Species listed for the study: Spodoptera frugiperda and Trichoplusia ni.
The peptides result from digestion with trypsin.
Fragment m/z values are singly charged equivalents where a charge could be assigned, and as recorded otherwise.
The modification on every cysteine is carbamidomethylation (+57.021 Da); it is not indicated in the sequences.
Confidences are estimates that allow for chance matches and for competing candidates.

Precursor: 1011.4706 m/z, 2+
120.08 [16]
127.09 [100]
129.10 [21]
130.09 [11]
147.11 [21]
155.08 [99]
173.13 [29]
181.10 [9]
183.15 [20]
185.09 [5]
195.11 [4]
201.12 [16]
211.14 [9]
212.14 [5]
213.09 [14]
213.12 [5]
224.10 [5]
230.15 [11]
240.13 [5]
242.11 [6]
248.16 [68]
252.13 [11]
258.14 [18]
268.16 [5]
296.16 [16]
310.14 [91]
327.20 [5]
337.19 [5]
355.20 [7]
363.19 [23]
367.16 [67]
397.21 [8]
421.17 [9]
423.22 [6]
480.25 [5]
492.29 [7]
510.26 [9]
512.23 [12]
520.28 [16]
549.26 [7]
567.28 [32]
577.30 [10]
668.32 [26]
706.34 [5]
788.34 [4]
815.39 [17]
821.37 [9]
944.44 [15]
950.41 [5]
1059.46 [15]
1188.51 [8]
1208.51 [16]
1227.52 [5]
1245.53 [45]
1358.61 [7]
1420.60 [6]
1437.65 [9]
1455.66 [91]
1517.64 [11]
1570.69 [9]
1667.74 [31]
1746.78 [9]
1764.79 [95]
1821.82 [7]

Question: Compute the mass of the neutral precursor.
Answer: Evaluating 2 × (m/z − 1.00728) gives 2020.927 Da.

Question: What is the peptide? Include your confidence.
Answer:
  SLGPPDPIGEDEFTGFDTK	99%

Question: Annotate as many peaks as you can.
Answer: 120.08 = F immonium, 127.09 = GP-CO internal, 129.10 = y1-H2O, 130.09 = y1-NH3, 147.11 = y1, 155.08 = GP internal, 173.13 = a2, 183.15 = PI-CO internal, 185.09 = PD-CO internal, 195.11 = PP internal, 201.12 = b2, 211.14 = PI internal, 213.09 = PD internal, 230.15 = a3, 240.13 = b3-H2O, 248.16 = y2, 252.13 = GPP internal, 258.14 = b3, 268.16 = LGP internal, 310.14 = PPD internal, 327.20 = a4, 337.19 = b4-H2O, 355.20 = b4, 363.19 = y3, 367.16 = GPPD internal, 397.21 = PIGE internal, 421.17 = TGFD internal, 480.25 = PDPIG internal, 510.26 = y4, 512.23 = PIGED internal, 520.28 = PPDPI internal, 549.26 = b6-H2O, 567.28 = b6, 577.30 = PPDPIG internal, 668.32 = y6, 815.39 = y7, 944.44 = y8, 1059.46 = y9, 1188.51 = y10, 1227.52 = y11-H2O, 1245.53 = y11, 1358.61 = y12, 1437.65 = b14-H2O, 1455.66 = b14, 1570.69 = y14, 1667.74 = y15, 1746.78 = y16-H2O, 1764.79 = y16, 1821.82 = y17

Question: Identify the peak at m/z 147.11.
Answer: The ion y1 gives the peak at m/z 147.11; it corresponds to the last residue (K), charge 1+.

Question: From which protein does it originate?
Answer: Small ribosomal subunit protein uS5m (LOC118275607, A0A2H1WPZ6, Spodoptera frugiperda), residues 155 to 173.